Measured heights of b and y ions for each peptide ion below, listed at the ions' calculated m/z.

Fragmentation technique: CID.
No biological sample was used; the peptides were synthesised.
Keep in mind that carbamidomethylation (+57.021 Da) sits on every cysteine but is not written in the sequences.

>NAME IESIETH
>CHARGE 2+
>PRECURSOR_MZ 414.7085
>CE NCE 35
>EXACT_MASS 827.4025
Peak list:
  peak(156.077, 1) <y(1)>
  peak(243.134, 55) <b(2)>
  peak(257.124, 4) <y(2)>
  peak(330.166, 4) <b(3)>
  peak(358.167, 3) <y(6)²⁺>
  peak(386.167, 6) <y(3)>
  peak(443.250, 1) <b(4)>
  peak(499.251, 5) <y(4)>
  peak(572.293, 2) <b(5)>
  peak(586.283, 100) <y(5)>
  peak(715.326, 7) <y(6)>

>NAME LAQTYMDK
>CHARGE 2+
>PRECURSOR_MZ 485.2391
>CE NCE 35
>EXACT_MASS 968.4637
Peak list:
  peak(147.113, 4) <y(1)>
  peak(185.128, 32) <b(2)>
  peak(262.140, 16) <y(2)>
  peak(313.187, 14) <b(3)>
  peak(393.180, 74) <y(3)>
  peak(414.235, 10) <b(4)>
  peak(428.697, 8) <y(7)²⁺>
  peak(556.244, 22) <y(4)>
  peak(577.298, 6) <b(5)>
  peak(657.291, 68) <y(5)>
  peak(708.339, 10) <b(6)>
  peak(785.350, 100) <y(6)>
  peak(823.365, 14) <b(7)>
  peak(856.387, 22) <y(7)>

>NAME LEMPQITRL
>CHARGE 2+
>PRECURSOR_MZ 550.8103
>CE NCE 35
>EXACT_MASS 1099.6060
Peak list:
  peak(243.134, 53) <b(2)>
  peak(288.203, 6) <y(2)>
  peak(315.700, 2) <y(5)²⁺>
  peak(364.227, 26) <y(6)²⁺>
  peak(374.174, 21) <b(3)>
  peak(389.251, 12) <y(3)>
  peak(429.747, 78) <y(7)²⁺>
  peak(471.227, 6) <b(4)>
  peak(485.263, 59) <b(8)²⁺>
  peak(494.268, 5) <y(8)²⁺>
  peak(502.335, 8) <y(4)>
  peak(599.286, 2) <b(5)>
  peak(630.393, 3) <y(5)>
  peak(712.370, 7) <b(6)>
  peak(727.446, 100) <y(6)>
  peak(813.417, 3) <b(7)>
  peak(858.487, 40) <y(7)>
  peak(969.519, 1) <b(8)>
  peak(987.529, 2) <y(8)>